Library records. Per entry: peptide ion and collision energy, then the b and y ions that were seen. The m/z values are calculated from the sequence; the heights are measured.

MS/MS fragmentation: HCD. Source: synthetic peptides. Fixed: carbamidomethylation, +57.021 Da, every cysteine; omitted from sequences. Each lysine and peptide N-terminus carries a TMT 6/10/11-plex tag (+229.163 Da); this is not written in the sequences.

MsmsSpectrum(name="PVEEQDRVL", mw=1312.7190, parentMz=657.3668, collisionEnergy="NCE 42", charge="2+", mz=[132.102, 231.170, 327.223, 387.271, 426.291, 502.298, 542.285, 555.334, 591.819, 630.357, 684.377, 759.400, 812.435, 888.442, 927.462, 987.511], intensity=[6, 18, 3, 100, 51, 6, 43, 59, 3, 28, 49, 26, 16, 15, 46, 15], label=["y1+", "y2+", "b1+", "y3+", "b2+", "y4+", "b7++", "b3+", "b8++", "y5+", "b4+", "y6+", "b5+", "y7+", "b6+", "y8+"])

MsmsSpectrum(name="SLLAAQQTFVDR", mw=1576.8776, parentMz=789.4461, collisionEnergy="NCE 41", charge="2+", mz=[175.119, 290.146, 317.202, 389.214, 430.286, 536.283, 543.370, 614.407, 637.330, 685.445, 765.389, 813.503, 893.448, 941.562, 964.485, 1035.522, 1042.609, 1148.606, 1261.690], intensity=[100, 9, 70, 6, 58, 9, 58, 69, 8, 41, 5, 22, 5, 7, 11, 15, 4, 11, 6], label=["y1+", "y2+", "b1+", "y3+", "b2+", "y4+", "b3+", "b4+", "y5+", "b5+", "y6+", "b6+", "y7+", "b7+", "y8+", "y9+", "b8+", "y10+", "y11+"])

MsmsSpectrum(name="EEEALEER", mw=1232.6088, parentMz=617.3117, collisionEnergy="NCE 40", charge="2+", mz=[175.119, 304.162, 359.213, 433.204, 488.255, 546.288, 617.298, 688.335, 746.368, 801.419, 875.411, 930.462], intensity=[48, 38, 11, 2, 12, 3, 100, 49, 8, 23, 12, 17], label=["y1+", "y2+", "b1+", "y3+", "b2+", "y4+", "b3+", "b4+", "y6+", "b5+", "y7+", "b6+"])

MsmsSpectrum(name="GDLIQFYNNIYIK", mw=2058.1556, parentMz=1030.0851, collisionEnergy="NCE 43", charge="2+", mz=[287.192, 376.276, 402.219, 489.360, 515.303, 628.387, 652.423, 756.445, 765.507, 879.550, 903.514, 993.593, 1066.577, 1156.656, 1180.620, 1294.663], intensity=[6, 37, 100, 17, 51, 35, 16, 37, 3, 2, 13, 2, 3, 1, 3, 4], label=["b1+", "y1+", "b2+", "y2+", "b3+", "b4+", "y3+", "b5+", "y4+", "y5+", "b6+", "y6+", "b7+", "y7+", "b8+", "b9+"])

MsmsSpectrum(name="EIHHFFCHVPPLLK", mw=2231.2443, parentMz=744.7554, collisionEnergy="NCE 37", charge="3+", mz=[350.252, 359.213, 373.711, 376.276, 398.778, 447.245, 472.297, 489.360, 520.779, 600.795, 602.444, 609.356, 669.324, 699.497, 718.858, 746.415, 796.549, 893.483, 895.618, 1040.552, 1200.582, 1337.641, 1436.709], intensity=[8, 6, 17, 19, 20, 18, 8, 21, 15, 23, 13, 31, 16, 39, 3, 20, 100, 16, 4, 12, 7, 7, 1], label=["y4++", "b1+", "b4++", "y1+", "y5++", "b5++", "b2+", "y2+", "b6++", "b7++", "y3+", "b3+", "b8++", "y4+", "b9++", "b4+", "y5+", "b5+", "y6+", "b6+", "b7+", "b8+", "b9+"])

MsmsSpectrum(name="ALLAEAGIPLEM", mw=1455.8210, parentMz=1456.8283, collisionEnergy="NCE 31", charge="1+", mz=[279.101, 301.207, 414.291, 489.238, 527.375, 598.413, 727.455, 798.492, 855.514, 968.598, 1178.735], intensity=[1, 8, 16, 8, 23, 20, 33, 26, 100, 47, 1], label=["y2+", "b1+", "b2+", "y4+", "b3+", "b4+", "b5+", "b6+", "b7+", "b8+", "b10+"])